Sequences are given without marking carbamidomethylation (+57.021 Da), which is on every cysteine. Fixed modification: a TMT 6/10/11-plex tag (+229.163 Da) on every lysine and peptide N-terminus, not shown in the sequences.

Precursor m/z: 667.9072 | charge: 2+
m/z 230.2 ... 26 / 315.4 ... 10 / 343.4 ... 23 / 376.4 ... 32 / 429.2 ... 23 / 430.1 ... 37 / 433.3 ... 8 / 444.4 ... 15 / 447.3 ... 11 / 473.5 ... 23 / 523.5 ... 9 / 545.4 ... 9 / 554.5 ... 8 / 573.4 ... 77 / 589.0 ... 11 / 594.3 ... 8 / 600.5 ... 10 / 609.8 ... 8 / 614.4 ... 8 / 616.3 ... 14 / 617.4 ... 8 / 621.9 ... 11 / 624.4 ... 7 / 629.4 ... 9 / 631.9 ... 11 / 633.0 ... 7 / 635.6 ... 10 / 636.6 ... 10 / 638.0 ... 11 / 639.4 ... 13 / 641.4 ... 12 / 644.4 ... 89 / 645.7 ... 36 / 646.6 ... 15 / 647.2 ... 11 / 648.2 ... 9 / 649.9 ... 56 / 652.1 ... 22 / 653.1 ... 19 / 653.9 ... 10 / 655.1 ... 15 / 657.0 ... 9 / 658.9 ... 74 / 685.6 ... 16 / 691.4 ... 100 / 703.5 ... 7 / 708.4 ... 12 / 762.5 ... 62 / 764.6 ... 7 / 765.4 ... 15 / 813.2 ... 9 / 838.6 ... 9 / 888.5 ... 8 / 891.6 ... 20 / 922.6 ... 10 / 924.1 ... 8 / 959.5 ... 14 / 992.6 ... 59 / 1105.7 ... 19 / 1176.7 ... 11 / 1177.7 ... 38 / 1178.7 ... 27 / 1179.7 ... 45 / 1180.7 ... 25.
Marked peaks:
- 376.4: y1+ +K
- 447.3: y2+ +A
- 691.4: y4+ +PF
- 762.5: y5+ +A
- 891.6: y6+ +E
- 992.6: y7+ +T
- 343.4: b1+ +L
- 444.4: b2+ +T
- 573.4: b3+ +E
- 644.4: b4+ +A
- 888.5: b6+ +PF
- 959.5: b7+ +A
- 315.4: a1+
- 545.4: a3+
- 658.9: prec-H2O++
Best hit: LTEAPFAK, probability 0.99
Formula: C57[13C]8H105N11[15N]2O16 | Calculated monoisotopic mass: 1333.8011 Da | Share of listed intensity explained: 44% | Protein's organism: Mus musculus | Residues whose order the peaks leave open: P5-F6

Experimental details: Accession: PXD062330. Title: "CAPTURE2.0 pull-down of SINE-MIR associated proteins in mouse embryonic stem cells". Organism(s): Mus musculus. Cleavage enzyme: trypsin. The measurements used Orbitrap Eclipse as the mass spectrometer and CID for fragmentation. Fragment m/z values are accurate only to about 0.5.